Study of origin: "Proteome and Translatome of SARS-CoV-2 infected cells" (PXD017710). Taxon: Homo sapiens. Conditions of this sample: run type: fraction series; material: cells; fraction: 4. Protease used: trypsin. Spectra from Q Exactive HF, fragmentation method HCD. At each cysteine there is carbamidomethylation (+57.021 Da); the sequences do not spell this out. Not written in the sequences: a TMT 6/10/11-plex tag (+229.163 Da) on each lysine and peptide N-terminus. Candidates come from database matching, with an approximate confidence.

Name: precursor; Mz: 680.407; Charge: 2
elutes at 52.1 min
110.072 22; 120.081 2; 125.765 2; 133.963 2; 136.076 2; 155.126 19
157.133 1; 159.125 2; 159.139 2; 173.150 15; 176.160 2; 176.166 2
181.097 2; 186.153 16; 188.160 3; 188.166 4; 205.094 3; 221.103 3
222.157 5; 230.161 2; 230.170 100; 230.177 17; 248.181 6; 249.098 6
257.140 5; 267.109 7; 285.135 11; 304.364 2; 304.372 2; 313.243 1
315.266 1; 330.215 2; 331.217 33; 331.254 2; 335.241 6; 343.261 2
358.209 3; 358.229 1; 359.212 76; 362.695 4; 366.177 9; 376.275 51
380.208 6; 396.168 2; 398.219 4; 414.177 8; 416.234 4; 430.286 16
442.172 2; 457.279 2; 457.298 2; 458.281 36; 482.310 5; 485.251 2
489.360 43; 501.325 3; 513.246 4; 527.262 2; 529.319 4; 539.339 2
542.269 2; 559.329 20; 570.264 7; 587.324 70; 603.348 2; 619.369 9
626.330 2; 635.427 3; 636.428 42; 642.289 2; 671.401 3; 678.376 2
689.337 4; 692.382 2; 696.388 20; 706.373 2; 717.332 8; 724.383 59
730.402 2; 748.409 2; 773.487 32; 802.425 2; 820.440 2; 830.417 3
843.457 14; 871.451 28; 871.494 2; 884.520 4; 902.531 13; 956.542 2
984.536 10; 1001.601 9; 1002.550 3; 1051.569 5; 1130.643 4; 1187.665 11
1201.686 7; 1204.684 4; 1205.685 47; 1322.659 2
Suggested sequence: EVEHFLK, 99%
Modified residues: only the fixed ones
Molecular formula: C58[13C]8H104N12[15N]2O16
Theoretical neutral mass: 1358.7964 Da
Observed mass: 1358.799 Da
Stretches of unproven order: none
Peak assignments: immonium H 110.07; immonium F 120.08; intact tag 230.17; internal EH-H2O 249.10; internal HF-CO 257.14; internal EH 267.11; internal HF 285.14; a1 331.22; b1 359.21; b4++ 362.70; internal VEH 366.18; y1 376.28; internal EHF-H2O 396.17; internal HFL 398.22; internal EHF 414.18; a2 430.29; b2 458.28; y2 489.36; internal VEHF 513.25; internal EHFL 527.26; a3 559.33; b3 587.32; y3 636.43; p-H2O++ 671.40; a4 696.39; b4-H2O 706.37; b4 724.38; y4 773.49; a5 843.46; b5 871.45; y5-H2O 884.52; y5 902.53; a6 956.54; b6 984.54; y6 1001.60